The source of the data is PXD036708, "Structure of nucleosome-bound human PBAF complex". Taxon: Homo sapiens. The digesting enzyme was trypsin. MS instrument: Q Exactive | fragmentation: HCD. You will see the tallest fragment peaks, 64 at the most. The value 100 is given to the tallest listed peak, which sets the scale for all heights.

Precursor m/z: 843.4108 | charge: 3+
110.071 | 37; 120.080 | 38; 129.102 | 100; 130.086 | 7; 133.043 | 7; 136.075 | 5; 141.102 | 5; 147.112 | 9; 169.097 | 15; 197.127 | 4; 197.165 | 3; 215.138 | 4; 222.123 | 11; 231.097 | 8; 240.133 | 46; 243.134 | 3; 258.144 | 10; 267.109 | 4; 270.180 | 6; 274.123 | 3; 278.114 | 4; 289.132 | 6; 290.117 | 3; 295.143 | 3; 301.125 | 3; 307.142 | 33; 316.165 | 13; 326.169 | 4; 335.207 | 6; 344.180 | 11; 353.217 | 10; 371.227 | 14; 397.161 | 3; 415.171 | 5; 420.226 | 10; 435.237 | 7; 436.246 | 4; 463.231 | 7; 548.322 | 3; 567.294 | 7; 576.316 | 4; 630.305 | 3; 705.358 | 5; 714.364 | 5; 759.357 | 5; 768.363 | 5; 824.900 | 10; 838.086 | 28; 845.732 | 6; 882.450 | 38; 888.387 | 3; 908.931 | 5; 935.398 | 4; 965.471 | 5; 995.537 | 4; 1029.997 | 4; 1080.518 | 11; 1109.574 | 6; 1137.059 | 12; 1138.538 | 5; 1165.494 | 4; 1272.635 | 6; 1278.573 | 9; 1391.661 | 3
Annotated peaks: nothing assigned
Peptide call: no confident match
Observed mass: 2527.211 Da